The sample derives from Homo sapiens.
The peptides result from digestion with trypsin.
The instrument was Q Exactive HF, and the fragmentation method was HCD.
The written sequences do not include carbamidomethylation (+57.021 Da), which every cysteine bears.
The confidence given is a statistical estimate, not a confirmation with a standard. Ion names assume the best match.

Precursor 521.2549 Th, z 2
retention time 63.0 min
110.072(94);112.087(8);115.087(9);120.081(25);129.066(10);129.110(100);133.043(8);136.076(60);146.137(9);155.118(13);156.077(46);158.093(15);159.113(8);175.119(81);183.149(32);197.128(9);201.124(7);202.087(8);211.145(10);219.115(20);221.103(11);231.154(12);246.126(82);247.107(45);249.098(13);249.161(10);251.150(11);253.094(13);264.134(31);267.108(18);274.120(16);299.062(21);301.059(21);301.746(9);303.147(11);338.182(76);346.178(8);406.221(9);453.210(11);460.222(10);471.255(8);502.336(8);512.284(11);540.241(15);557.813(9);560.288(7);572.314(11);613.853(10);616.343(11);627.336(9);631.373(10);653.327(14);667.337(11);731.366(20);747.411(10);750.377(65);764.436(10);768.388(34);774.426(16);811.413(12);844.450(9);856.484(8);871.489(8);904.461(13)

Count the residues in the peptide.
8 amino acid residues.

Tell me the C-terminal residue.
R = arginine.

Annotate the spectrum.
y1 +R = 175.119, y2 +Y = 338.182, y3 +D = 453.210, y4 +S = 540.241, y5 +L = 653.327, y6 +P = 750.377, y1-NH3 = 158.093, b2-H2O = 274.120, a2 = 264.134, imm R-NH3 = 112.087, imm Y = 136.076

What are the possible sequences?
1. QYPLSDYR, 0.99

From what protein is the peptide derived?
Membrane-associated guanylate kinase, WW and PDZ domain-containing protein 2 (MAGI2, Q86UL8), residues 1131 to 1138.

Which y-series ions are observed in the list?
y1, y2, y3, y4, y5 and y6.